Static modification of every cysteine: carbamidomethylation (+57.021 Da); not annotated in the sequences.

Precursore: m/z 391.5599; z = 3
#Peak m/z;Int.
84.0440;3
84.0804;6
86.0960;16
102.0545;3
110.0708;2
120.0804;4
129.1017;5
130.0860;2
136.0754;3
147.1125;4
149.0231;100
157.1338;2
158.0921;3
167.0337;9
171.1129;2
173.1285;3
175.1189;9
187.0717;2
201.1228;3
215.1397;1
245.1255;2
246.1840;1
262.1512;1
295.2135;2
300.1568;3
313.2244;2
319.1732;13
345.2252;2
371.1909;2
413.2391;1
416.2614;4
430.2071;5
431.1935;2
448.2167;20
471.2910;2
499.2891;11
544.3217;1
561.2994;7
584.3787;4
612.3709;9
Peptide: KAIGEILEGSR
Match probability: 99%
PTMs: none; Elemental formula: C50H89N15O17; Precursor mass error: +1.5 ppm; Matched intensity: 46%; Bonds covered: 7 of 10; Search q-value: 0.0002; Protein: Ribosomal protein (RPL10A, A0A125YJN7); Protein positions: 11-21; Protein's organism: Toxoplasma gondii; Precursor neutral mass: 1171.658 Da; Residues whose order the peaks leave open: K1-I3, G4-E5
Peak identities: [(84.0440, "immonium E-H2O"), (84.0804, "immonium K-NH3"), (86.0960, "immonium L/I"), (102.0545, "immonium E"), (158.0921, "y1-NH3"), (175.1189, "y1"), (245.1255, "y2-NH3"), (262.1512, "y2"), (295.2135, "b3-H2O"), (300.1568, "int. IGE"), (313.2244, "b3"), (319.1732, "y3"), (371.1909, "int. AIGE"), (413.2391, "int. IGEI"), (430.2071, "y4-H2O"), (431.1935, "y4-NH3"), (448.2167, "y4"), (471.2910, "a5"), (499.2891, "b5"), (561.2994, "y5"), (584.3787, "a6"), (612.3709, "b6")]

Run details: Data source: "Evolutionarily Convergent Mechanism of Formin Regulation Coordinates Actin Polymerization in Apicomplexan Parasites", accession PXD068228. Source organism: Toxoplasma gondii ME49. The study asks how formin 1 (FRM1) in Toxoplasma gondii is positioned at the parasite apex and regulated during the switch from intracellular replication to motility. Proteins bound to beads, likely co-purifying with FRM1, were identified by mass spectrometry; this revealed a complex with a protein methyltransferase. Sample details: strain: ME49; extract: in-gel tryptic digest. Proteolytic enzyme: trypsin. MS/MS acquired on Orbitrap Eclipse.